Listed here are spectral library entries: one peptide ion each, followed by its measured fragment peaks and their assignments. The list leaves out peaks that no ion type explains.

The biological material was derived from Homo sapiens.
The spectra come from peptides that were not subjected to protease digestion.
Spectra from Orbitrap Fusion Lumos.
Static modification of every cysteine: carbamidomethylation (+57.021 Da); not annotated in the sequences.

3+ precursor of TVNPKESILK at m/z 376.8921
#1 129.102/292 [y1-H2O]
#2 130.086/149 [y1-NH3]
#3 147.113/191 [y1]
#4 173.128/576 [a2]
#5 201.123/98 [b2]
#6 214.119/53 [internal-VN]
#7 226.155/70 [internal-PK]
#8 242.186/29 [y2-H2O]
#9 260.196/83 [y2]
#10 330.164/28 [internal-ESI]
#11 359.228/32 [y6++]
#12 460.313/64 [y4]
#13 555.312/102 [internal-PKESI]
#14 571.346/53 [y5-H2O]
#15 589.355/161 [y5]
#16 641.359/26 [a6]
#17 651.346/26 [b6-H2O]
#18 668.398/68 [internal-PKESIL]
#19 669.355/43 [b6]
#20 717.451/170 [y6]
#21 814.502/999 [y7]
#22 911.516/121 [y8-NH3]
#23 928.542/209 [y8]
#24 1027.611/72 [y9]
#25 1128.659/41 [parent]
Estimated confidence: 99%